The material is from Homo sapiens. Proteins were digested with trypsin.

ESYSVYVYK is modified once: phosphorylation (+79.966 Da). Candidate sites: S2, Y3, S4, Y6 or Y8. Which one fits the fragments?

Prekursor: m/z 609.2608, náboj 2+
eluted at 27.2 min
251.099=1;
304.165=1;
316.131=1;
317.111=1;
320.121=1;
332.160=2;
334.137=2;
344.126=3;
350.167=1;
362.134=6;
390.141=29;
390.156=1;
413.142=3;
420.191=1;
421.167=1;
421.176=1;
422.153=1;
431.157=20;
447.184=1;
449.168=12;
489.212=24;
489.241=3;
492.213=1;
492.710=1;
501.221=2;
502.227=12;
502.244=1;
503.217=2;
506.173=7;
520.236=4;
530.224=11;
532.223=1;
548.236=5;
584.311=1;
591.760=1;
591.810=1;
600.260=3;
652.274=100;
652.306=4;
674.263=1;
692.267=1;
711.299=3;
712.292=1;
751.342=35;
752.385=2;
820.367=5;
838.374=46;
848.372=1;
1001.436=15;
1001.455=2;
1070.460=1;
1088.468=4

Y8 bears the modification, and the peptide is ESYSVYVY[Phospho]K. The ions y2 at 390.141 and y3 at 489.212 fit Y8 and not Y6. Checked against y2 at 390.141, y4 at 652.274 and y5 at 751.342: Y8 fits, no fit for S4. ion(s): y4 at 652.274, y5 at 751.342 and y6 at 838.374 | fits: Y8 | does not fit: Y3.

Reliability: 99%
Assigned peaks: 362.134 (b3-18) | 390.141 (y2) | 449.168 (b4-18) | 489.212 (y3) | 492.213 (y7-18(2+)) | 492.710 (y7-17(2+)) | 501.221 (y7(2+)) | 548.236 (b5-18) | 652.274 (y4) | 711.299 (b6-18) | 751.342 (y5) | 820.367 (y6-18) | 838.374 (y6) | 1001.436 (y7) | 1070.460 (y8-18) | 1088.468 (y8)